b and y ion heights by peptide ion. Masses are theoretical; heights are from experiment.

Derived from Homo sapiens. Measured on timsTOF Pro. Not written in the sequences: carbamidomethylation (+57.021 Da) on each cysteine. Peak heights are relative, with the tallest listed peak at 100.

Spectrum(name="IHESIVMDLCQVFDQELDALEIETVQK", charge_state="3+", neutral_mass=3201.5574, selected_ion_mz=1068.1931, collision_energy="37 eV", mass=np.array([275.17, 380.19, 475.29, 604.33, 663.81, 717.41, 786.88, 846.46, 908.42, 959.54, 972.95, 1029.49, 1030.58, 1038.53, 1087.00, 1122.52, 1243.58, 1387.73, 1415.17]), intensity=np.array([86, 45, 66, 100, 28, 65, 90, 44, 68, 54, 60, 81, 34, 77, 92, 84, 95, 19, 62]), label=["y2", "b3", "y4", "y5", "b11^2", "y6", "b13^2", "y7", "b15^2", "y8", "b16^2", "b17^2", "y9", "b9", "b18^2", "b19^2", "b21^2", "y12", "b24^2"])

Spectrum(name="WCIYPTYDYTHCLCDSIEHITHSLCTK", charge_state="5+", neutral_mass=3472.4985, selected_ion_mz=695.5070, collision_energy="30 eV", mass=np.array([347.12, 460.20, 480.25, 521.28, 548.78, 608.31, 613.30, 623.26, 669.85, 713.36, 720.32, 745.37, 770.87, 821.37, 846.41, 850.89, 907.43, 959.50, 1055.98, 1099.46, 1106.50]), intensity=np.array([100, 32, 76, 46, 29, 4, 73, 42, 43, 44, 29, 35, 59, 27, 27, 46, 38, 56, 40, 36, 35]), label=["b2", "b3", "y8^2", "y4", "y9^2", "y5", "y10^2", "b4", "y11^2", "y12^2", "b5", "y6", "y13^2", "b6", "y7", "y14^2", "y15^2", "y8", "y17^2", "b8", "y18^2"])

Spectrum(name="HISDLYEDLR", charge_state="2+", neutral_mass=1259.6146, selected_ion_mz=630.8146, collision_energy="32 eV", mass=np.array([251.15, 288.20, 338.18, 403.23, 453.21, 532.27, 566.29, 695.34, 729.36, 808.42, 858.40, 923.45, 973.43, 1010.48, 1086.51, 1123.56]), intensity=np.array([88, 100, 63, 29, 68, 21, 21, 61, 27, 60, 12, 30, 25, 89, 43, 9]), label=["b2", "y2", "b3", "y3", "b4", "y4", "b5", "y5", "b6", "y6", "b7", "y7", "b8", "y8", "b9", "y9"])

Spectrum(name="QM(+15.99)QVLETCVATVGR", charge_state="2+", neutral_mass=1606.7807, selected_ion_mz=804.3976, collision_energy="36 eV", mass=np.array([276.10, 404.16, 503.23, 745.35, 863.44, 992.48, 1105.57, 1204.64]), intensity=np.array([34, 46, 42, 100, 44, 55, 36, 6]), label=["b2", "b3", "b4", "b6", "y8", "y9", "y10", "y11"])

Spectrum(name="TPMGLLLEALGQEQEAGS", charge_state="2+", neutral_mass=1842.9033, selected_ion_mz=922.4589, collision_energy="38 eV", mass=np.array([387.17, 491.21, 500.25, 613.34, 620.25, 726.42, 805.33, 855.46, 918.42, 926.50, 989.45, 1039.59, 1096.61, 1118.50, 1224.67, 1344.66, 1353.71]), intensity=np.array([68, 56, 68, 46, 61, 47, 100, 46, 17, 22, 44, 79, 18, 60, 8, 51, 59]), label=["b4", "y5", "b5", "b6", "y6", "b7", "y8", "b8", "y9", "b9", "y10", "b10", "b11", "y11", "b12", "y13", "b13"])

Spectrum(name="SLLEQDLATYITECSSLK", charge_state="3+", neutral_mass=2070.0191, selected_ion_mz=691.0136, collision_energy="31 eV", mass=np.array([314.21, 571.31, 594.29, 686.34, 723.33, 824.38, 937.47]), intensity=np.array([65, 73, 59, 58, 83, 100, 48]), label=["b3", "b5", "y5", "b6", "y6", "y7", "y8"])

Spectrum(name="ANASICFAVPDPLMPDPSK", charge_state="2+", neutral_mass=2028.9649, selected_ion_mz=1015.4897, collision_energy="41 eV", mass=np.array([331.20, 344.16, 446.22, 457.24, 543.28, 617.27, 674.32, 764.34, 835.38, 884.45, 934.45, 1096.53, 1146.52, 1195.60]), intensity=np.array([70, 47, 100, 82, 63, 85, 45, 40, 83, 7, 30, 61, 47, 43]), label=["y3", "b4", "y4", "b5", "y5", "b6", "y6", "b7", "b8", "y8", "b9", "y10", "b11", "y11"])

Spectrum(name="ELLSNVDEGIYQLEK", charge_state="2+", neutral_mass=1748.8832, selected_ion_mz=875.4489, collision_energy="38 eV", mass=np.array([243.13, 276.16, 356.22, 389.24, 443.25, 517.30, 557.29, 656.36, 680.36, 771.39, 793.45, 850.47, 900.43, 957.45, 979.51, 1070.54, 1094.54, 1193.60, 1307.65, 1394.68, 1474.74]), intensity=np.array([32, 55, 84, 50, 45, 54, 100, 54, 87, 42, 11, 24, 33, 9, 41, 10, 34, 29, 27, 36, 20]), label=["b2", "y2", "b3", "y3", "b4", "y4", "b5", "b6", "y5", "b7", "y6", "y7", "b8", "b9", "y8", "b10", "y9", "y10", "y11", "y12", "b13"])

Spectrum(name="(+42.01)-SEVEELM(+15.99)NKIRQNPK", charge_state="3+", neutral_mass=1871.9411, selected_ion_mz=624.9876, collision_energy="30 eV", mass=np.array([259.09, 358.16, 442.28, 616.25, 616.30, 758.38, 758.40, 807.94, 863.93, 872.46]), intensity=np.array([73, 84, 14, 61, 10, 87, 77, 81, 100, 91]), label=["b2", "b3", "y7^2", "b5", "b10^2", "b12^2", "y12^2", "y13^2", "b14^2", "y14^2"])

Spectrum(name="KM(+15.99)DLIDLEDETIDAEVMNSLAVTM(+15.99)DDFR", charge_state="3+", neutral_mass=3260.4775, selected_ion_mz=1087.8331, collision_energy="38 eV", mass=np.array([322.19, 552.24, 699.28, 708.32, 732.36, 757.85, 774.36, 800.32, 874.40, 899.39, 915.41, 923.93, 970.43, 1022.47, 1083.51, 1089.51, 1089.99, 1170.55, 1182.05, 1231.59, 1282.11, 1319.60, 1413.14, 1415.63]), intensity=np.array([46, 100, 56, 18, 47, 53, 65, 71, 68, 27, 81, 7, 61, 44, 47, 41, 36, 41, 40, 43, 63, 8, 55, 7]), label=["y2", "y4", "y5", "y12^2", "b6", "y13^2", "b13^2", "y6", "b15^2", "y7", "y16^2", "b16^2", "y8", "y18^2", "y9", "b9", "b19^2", "y10", "b21^2", "b22^2", "b23^2", "b11", "b25^2", "y12"])